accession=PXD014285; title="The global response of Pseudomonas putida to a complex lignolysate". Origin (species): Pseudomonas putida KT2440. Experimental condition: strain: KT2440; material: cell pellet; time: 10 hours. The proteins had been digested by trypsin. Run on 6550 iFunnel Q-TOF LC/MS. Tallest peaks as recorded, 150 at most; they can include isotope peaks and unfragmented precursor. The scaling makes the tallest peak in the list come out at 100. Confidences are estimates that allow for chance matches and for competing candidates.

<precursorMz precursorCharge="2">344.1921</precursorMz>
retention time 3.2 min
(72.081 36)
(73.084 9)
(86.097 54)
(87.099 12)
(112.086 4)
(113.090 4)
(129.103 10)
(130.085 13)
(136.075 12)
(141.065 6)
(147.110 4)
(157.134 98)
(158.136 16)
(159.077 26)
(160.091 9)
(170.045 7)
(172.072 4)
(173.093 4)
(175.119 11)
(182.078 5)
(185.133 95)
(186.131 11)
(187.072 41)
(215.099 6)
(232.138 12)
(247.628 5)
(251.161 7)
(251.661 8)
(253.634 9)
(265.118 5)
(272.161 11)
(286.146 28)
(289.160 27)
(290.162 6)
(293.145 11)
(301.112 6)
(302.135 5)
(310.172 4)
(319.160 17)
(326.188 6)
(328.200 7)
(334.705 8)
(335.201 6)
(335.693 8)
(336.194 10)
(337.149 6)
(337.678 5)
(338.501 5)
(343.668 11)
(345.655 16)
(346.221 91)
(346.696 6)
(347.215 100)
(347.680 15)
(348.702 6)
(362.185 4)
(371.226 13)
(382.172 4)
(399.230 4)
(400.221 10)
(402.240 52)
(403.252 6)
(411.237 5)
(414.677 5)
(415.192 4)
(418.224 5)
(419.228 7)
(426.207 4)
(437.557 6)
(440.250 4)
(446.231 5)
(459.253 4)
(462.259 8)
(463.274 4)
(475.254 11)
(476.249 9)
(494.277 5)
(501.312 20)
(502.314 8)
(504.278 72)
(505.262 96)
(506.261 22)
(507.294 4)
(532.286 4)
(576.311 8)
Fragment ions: 86.10 [imm(L/I)] | 402.24 [y4] | 187.07 [b2] | 72.08 [imm(V)] | 289.16 [y3] | 159.08 [a2] | 501.31 [y5] | 371.23 [a4] | 87.10 [imm(L/I) 13C] | 232.14 [y2] | 175.12 [y1] | 502.31 [y5 13C] | 251.16 [y5++] | 290.16 [y3 13C] | 399.23 [b4] | 112.09 [imm(R-NH3)]
What it could be: {"GEVIGGR": 0.98}
Modified residues: none | Error: -2.2 ppm | Matched intensity: 24% | Measured neutral mass: 686.370 Da